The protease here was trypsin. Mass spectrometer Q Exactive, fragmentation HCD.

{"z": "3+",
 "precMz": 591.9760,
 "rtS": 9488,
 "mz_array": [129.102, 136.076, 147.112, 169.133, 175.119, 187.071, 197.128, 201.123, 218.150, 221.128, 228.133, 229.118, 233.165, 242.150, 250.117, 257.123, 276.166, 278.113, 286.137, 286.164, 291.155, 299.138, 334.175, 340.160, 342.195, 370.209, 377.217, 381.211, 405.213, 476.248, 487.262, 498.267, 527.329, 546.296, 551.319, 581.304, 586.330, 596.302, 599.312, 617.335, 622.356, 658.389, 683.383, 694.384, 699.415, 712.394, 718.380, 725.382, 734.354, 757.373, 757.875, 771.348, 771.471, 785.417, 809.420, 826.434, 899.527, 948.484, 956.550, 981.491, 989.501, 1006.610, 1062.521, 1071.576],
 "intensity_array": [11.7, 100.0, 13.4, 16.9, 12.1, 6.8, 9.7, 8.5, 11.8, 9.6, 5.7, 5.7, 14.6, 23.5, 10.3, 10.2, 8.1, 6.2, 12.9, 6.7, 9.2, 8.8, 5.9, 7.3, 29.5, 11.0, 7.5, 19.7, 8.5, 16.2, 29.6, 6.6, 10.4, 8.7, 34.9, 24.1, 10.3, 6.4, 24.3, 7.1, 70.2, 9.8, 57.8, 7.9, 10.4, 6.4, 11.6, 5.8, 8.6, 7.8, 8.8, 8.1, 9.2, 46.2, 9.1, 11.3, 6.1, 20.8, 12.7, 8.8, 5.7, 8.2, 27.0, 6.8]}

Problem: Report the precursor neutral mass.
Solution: Applying (m/z − 1.00728) × 3 yields 1772.906 Da.

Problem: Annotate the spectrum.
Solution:
y1-H2O	129.102
Imm-Y	136.076
y1	147.112
y2-NH3	201.123
y2	218.150
IN internal	228.133
b2	242.150
NY-CO internal	250.117
QQ internal	257.123
y5 2+	276.166
NY internal	278.113
GLY internal	334.175
b3	370.209
y3	381.211
YAGL internal	405.213
b4	498.267
y5	551.319
b5-H2O	581.304
b5	599.312
y6	622.356
b6-H2O	694.384
b6	712.394
y13-H2O 2+	757.875
y7	785.417
b7-NH3	809.420
b7	826.434
y8	948.484
b8	989.501
y9	1062.521

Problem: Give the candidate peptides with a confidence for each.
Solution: IQQQTINYYAGLYAK (very strong)